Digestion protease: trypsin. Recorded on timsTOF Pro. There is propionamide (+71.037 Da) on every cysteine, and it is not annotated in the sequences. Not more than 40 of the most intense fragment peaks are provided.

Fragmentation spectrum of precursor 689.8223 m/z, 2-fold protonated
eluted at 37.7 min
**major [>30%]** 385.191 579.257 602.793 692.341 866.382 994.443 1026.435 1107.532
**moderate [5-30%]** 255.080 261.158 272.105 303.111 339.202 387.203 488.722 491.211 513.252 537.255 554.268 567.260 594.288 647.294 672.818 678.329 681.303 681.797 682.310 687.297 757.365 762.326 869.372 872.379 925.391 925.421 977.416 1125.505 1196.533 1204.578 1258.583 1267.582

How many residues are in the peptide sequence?
10 residues in total.

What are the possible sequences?
CPLQCICTER
Assignment confidence: 99%
Other candidates: none close

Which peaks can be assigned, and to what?
b2+ = 272.105, int. QC = 303.111, int. PLQ = 339.202, b3+ = 385.191, y3-H2O+ = 387.203, y7-H2O++ = 488.722, b4+ = 513.252, y8++ = 554.268, y4+ = 579.257, y9-NH3++ = 594.288, y9++ = 602.793, parent-NH3++ = 681.303, b5+ = 687.297, y5+ = 692.341, y6+ = 866.382, y7-NH3+ = 977.416, y7+ = 994.443, y8+ = 1107.532, y9+ = 1204.578